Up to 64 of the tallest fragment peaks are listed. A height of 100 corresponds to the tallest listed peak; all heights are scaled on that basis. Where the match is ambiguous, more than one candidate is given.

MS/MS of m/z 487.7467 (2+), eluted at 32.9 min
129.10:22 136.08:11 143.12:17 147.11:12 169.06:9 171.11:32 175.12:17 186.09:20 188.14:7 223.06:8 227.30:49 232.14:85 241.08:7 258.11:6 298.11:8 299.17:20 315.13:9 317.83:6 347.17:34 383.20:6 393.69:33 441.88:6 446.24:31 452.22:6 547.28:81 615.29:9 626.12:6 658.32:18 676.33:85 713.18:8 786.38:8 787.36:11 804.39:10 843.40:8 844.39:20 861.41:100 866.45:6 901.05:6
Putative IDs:
  LGQETVDGR | 99%
Mods: none
Molecular formula: C39H67N13O16
Mass error: -4.1 ppm
Matched intensity: 77%
Bond coverage: 8 of 8
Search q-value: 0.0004
Neutral mass: 973.479 Da
Residues the ladder does not order: none
Annotation:
129.10 22 none
136.08 11 none
143.12 17 a2
147.11 12 none
169.06 9 none
171.11 32 b2
175.12 17 y1
186.09 20 GQ internal
188.14 7 none
223.06 8 none
227.30 49 none
232.14 85 y2
241.08 7 none
258.11 6 QE internal
298.11 8 none
299.17 20 b3
315.13 9 GQE internal
317.83 6 none
347.17 34 y3
383.20 6 none
393.69 33 y7-H2O²⁺
441.88 6 none
446.24 31 y4
452.22 6 none
547.28 81 y5
615.29 9 none
626.12 6 none
658.32 18 y6-H2O
676.33 85 y6
713.18 8 none
786.38 8 y7-H2O
787.36 11 y7-NH3
804.39 10 y7
843.40 8 y8-H2O
844.39 20 y8-NH3
861.41 100 y8
866.45 6 none
901.05 6 none

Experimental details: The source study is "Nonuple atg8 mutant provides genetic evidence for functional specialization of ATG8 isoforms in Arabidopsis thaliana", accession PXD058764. The sample was taken from Arabidopsis thaliana. Sample conditions: strain: Col-0; material: seedlings, 7-day-old; extract: streptavidin pull-down of biotinylated proteins, on-bead trypsin digest. The protease here was trypsin. How were the spectra acquired? On Orbitrap Exploris 480, using HCD.